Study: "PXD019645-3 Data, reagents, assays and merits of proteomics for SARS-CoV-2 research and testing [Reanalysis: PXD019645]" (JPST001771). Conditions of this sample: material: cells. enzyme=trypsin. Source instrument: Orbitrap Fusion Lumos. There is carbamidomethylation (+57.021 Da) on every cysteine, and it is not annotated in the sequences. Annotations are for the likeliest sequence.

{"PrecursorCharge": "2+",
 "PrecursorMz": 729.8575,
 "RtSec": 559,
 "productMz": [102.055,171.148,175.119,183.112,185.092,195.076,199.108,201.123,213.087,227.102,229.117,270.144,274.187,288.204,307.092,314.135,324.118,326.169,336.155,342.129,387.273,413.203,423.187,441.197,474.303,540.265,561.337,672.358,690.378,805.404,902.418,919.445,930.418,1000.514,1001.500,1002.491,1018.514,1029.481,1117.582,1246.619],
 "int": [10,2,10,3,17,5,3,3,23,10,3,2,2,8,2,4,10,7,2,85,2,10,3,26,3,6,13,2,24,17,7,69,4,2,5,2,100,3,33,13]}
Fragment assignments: immonium E = 102.055, y1 = 175.119, internal SL-H2O = 183.112, a2 = 185.092, b2-H2O = 195.076, internal PE-CO = 199.108, internal SL = 201.123, b2 = 213.087, internal PE = 227.102, internal EV = 229.117, y2 = 274.187, a3 = 314.135, b3-H2O = 324.118, internal PEV = 326.169, b3 = 342.129, y3 = 387.273, a4 = 413.203, b4-H2O = 423.187, b4 = 441.197, y4 = 474.303, b5 = 540.265, y5 = 561.337, y6 = 690.378, y7 = 805.404, y8-NH3 = 902.418, y8 = 919.445, y9 = 1018.514, y10 = 1117.582, y11 = 1246.619
Peptide: DPEVVNDESSLVR (confident, 99%)
Modifications: none
Chemical formula: C60H99N17O25
Theoretical neutral mass: 1457.6998 Da
Bond coverage: 11 of 12
Observed mass: 1457.700 Da
Order not fixed by the main ion series: D1-P2